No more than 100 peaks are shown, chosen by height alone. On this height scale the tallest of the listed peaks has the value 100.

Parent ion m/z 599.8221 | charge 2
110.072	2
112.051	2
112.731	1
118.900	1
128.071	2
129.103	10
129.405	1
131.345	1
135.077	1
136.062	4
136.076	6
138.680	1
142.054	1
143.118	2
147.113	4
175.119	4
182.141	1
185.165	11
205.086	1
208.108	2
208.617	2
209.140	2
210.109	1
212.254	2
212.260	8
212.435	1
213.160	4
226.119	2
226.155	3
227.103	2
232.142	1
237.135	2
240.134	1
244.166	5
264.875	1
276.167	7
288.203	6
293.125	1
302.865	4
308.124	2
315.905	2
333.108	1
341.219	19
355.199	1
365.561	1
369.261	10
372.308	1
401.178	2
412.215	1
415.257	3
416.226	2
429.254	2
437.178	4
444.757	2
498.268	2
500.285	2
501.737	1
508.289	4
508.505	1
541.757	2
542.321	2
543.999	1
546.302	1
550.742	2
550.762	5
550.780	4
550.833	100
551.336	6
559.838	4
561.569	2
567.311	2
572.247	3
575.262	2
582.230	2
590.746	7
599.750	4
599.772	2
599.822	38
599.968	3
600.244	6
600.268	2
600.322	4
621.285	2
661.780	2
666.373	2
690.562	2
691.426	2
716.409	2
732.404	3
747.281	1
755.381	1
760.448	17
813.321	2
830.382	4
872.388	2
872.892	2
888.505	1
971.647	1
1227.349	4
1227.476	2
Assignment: LVRPPQS(ph)PPK
How sure: 99%
Formula: C51H88N15O16P
Error: +2.1 ppm
Backbone bonds with an ion: 6 of 9
From protein: Ras-related protein Rab-40B (RAB40B, Q12829)
Protein positions: 259-268
Order not shown by the fragments: L1-V2, P4-Q6
Ion assignments:
* 147.113 = y1
* 244.166 = y2
* 341.219 = y3
* 830.382 = y7
* 213.160 = b2
* 369.261 = b3
* 691.426 = b6
* 129.103 = y1-H2O
* 226.155 = y2-H2O
* 732.404 = y7-H3PO4
* 888.505 = y8-H3PO4
* 444.757 = y8-H3PO4²⁺
* 760.448 = b7-H3PO4
* 429.254 = b8-H3PO4²⁺
* 185.165 = a2
* 550.833 = parent-H3PO4²⁺
* 599.822 = parent²⁺
* 226.119 = internal PQ
* 551.336 = parent-H3PO4²⁺ M+1

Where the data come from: Organism: Homo sapiens. Sample conditions: material: brain tissue, entorhinal cortex; clinical group: Alzheimer's disease (Braak stage III-IV); extract: Fe(III)-IMAC phosphopeptide enrichment. Protease for the digest: trypsin. Instrument: Q Exactive HF (fragmentation by HCD).